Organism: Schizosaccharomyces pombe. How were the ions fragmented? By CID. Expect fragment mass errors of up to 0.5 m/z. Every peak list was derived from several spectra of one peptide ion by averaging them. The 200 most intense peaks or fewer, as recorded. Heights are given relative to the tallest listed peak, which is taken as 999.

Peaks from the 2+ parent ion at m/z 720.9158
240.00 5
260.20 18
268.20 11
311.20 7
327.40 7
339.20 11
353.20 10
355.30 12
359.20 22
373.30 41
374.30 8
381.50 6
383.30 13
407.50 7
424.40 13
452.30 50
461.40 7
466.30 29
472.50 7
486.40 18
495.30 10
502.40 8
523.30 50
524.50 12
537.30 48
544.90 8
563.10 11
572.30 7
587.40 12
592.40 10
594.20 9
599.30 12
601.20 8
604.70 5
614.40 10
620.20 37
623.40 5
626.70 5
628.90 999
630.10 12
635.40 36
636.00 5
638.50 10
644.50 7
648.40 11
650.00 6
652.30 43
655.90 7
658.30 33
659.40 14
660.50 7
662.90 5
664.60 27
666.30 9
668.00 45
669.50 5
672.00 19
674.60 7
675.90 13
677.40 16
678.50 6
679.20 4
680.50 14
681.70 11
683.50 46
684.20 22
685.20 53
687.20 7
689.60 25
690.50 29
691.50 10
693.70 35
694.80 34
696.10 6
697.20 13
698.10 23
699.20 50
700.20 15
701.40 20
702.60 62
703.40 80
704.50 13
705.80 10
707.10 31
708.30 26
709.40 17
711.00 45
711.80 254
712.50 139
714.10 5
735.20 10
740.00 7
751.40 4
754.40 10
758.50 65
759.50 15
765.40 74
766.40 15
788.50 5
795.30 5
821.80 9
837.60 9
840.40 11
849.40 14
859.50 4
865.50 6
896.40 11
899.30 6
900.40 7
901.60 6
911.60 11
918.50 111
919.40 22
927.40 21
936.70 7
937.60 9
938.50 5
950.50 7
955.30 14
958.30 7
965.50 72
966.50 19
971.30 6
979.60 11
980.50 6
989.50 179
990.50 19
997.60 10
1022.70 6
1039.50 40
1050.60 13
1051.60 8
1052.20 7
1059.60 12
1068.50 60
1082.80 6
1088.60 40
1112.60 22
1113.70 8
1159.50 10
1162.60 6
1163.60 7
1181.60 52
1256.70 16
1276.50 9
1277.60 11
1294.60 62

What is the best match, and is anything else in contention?
IAPAVAC(+57.02)GNTIILK [very strong, 99%]

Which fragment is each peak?
373.30 [y3+], 374.30 [y3+ M+1], 452.30 [b5+], 523.30 [b6+], 628.90 [y12++], 664.60 [y13++], 701.40 [y6+], 711.80 [prec-H2O++], 758.50 [y7+], 759.50 [y7+ M+1], 918.50 [y8+], 919.40 [y8+ M+1], 989.50 [y9+], 990.50 [y9+ M+1], 1068.50 [b11+], 1088.60 [y10+], 1181.60 [b12+], 1294.60 [b13+]

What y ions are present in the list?
y3, y6, y7, y8, y9, y10, y12 and y13.

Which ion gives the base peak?
m/z 628.90 corresponds to y12++, i.e. the last 12 residues (PAVACGNTIILK), charge 2+.

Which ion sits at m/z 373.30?
m/z 373.30 is identified as y3+, representing the last 3 residues (ILK), charge 1+.